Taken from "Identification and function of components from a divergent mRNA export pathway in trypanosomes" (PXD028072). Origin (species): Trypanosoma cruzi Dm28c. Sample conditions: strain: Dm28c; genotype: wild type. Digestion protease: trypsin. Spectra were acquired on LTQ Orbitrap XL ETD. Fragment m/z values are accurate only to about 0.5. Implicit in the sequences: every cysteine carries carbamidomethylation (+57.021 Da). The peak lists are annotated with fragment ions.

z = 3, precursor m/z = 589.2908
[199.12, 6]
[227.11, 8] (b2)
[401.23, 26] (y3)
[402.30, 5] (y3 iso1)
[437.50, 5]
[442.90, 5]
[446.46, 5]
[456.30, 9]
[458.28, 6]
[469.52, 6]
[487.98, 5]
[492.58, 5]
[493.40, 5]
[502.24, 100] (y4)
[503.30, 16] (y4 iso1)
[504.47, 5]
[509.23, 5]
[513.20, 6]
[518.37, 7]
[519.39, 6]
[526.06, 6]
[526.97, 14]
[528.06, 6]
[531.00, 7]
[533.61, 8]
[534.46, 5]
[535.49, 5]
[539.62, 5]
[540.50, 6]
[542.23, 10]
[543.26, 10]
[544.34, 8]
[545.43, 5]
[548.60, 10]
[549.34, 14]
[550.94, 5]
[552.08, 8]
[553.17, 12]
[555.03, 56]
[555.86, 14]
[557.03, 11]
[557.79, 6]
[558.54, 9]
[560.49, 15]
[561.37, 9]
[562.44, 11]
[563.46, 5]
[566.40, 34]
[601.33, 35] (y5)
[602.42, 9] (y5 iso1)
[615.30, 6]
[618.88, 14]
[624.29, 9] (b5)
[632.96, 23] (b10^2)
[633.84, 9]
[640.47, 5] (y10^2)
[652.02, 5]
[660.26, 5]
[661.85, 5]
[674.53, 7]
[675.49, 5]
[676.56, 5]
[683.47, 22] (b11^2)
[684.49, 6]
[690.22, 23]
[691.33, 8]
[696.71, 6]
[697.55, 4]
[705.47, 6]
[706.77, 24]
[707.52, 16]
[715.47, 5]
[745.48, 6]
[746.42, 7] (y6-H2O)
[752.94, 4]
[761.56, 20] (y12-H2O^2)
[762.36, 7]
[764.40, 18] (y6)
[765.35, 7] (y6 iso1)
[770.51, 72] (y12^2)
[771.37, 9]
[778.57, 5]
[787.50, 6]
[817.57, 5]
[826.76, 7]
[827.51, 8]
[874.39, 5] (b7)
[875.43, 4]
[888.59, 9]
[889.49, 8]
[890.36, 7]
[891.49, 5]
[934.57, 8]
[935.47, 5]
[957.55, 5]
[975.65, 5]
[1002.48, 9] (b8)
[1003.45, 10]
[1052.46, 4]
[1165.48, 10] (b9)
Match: ILMEHYSQYVTPER (prob. 99%)
Mods: none | Calculated monoisotopic mass: 1764.8505 Da | Precursor error: +0.0 ppm | Explained intensity: 37% | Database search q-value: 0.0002 | From protein: Mitochondrial processing peptidase alpha subunit (TCDM_06891, V5BB16) | Location: 283-296 | Order not shown by the fragments: M3-E4, Y6-S7, P12-R14